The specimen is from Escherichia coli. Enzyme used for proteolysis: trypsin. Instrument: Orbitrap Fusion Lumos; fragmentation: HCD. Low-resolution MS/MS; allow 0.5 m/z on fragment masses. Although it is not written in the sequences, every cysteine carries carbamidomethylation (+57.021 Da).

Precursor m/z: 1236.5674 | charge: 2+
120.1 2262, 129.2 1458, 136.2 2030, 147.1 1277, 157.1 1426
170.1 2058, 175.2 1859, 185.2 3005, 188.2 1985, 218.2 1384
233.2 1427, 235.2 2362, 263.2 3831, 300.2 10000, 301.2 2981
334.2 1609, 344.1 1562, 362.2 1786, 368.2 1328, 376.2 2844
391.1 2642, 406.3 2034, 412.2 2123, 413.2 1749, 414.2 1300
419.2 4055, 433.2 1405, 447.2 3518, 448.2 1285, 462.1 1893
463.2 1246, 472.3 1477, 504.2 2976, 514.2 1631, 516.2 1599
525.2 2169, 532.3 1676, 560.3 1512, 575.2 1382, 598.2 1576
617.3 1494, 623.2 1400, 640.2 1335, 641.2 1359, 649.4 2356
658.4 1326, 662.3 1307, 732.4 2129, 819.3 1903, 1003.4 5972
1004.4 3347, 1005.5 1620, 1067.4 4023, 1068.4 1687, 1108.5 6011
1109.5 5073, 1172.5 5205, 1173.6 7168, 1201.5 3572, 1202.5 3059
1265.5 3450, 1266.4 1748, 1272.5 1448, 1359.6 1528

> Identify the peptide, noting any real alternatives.
ALDFIGAM[Oxidation]DVSAPTPSSM[Oxidation]NESTAK (secure)

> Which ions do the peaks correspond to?
* 147.1 = y1
* 218.2 = y2
* 406.3 = y4
* 649.4 = y6
* 1067.4 = y10
* 1265.5 = y12
* 819.3 = y16^2
* 1201.5 = y23^2
* 185.2 = b2
* 300.2 = b3
* 447.2 = b4
* 560.3 = b5
* 617.3 = b6
* 129.2 = y1-H2O
* 157.1 = a2
* 419.2 = a4
* 532.3 = a5
* 1108.5 = a11
* 120.1 = Imm-F
* 448.2 = b4 iso1
* 1068.4 = y10 iso1
* 1266.4 = y12 iso1

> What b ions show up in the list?
b2, b3, b4, b5 and b6.

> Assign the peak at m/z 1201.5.
The ion observed at m/z 1201.5 is y23^2. It represents the last 23 residues (LDFIGAMDVSAPTPSSMNESTAK), charge 2+.

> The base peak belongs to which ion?
The signal at m/z 300.2 is annotated b3: the first 3 residues (ALD), charge 1+.